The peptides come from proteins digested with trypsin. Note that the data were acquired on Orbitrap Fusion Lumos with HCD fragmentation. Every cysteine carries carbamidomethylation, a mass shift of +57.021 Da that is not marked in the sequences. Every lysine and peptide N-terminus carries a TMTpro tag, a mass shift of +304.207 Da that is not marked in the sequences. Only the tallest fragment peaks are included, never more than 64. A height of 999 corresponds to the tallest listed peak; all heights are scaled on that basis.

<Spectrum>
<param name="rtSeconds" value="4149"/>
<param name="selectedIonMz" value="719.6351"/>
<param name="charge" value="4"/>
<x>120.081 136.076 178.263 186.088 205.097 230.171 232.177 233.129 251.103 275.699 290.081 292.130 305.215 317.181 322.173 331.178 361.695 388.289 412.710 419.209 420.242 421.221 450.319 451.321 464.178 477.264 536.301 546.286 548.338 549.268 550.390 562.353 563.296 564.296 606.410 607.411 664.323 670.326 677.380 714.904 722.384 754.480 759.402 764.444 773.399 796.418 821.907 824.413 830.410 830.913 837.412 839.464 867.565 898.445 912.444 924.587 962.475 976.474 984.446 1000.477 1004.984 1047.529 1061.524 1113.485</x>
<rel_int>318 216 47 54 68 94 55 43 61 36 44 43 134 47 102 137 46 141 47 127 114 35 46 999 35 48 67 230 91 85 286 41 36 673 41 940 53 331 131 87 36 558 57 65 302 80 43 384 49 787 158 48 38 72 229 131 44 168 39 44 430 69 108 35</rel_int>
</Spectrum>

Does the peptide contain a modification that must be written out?
The answer is no.

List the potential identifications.
DGSPYCEKDYQGLFGVK
Estimated probability: 99%

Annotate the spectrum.
451.321 = y1 | 550.390 = y2 | 275.699 = y2++ | 607.411 = y3 | 754.480 = y4 | 867.565 = y5 | 924.587 = y6 | 420.242 = b1 | 477.264 = b2 | 564.296 = b3 | 824.413 = b5 | 984.446 = b6 | 1113.485 = b7 | 773.399 = b8++ | 830.913 = b9++ | 912.444 = b10++ | 976.474 = b11++ | 1004.984 = b12++ | 1061.524 = b13++ | 546.286 = b3-H2O | 821.907 = b9-H2O++ | 536.301 = a3 | 796.418 = a5 | 186.088 = int(QG) | 205.097 = int(FG) | 290.081 = int(CE) | 292.130 = int(YQ) | 464.178 = int(DYQG) | 548.338 = int(KD) | 562.353 = int(EK) | 677.380 = int(EKD) | 722.384 = int(CEK) | 837.412 = int(CEKD) | 839.464 = int(KDYQ) | 120.081 = Imm-F | 136.076 = Imm-Y | 305.215 = intact tag

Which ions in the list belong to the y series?
y1, y2, y3, y4, y5 and y6.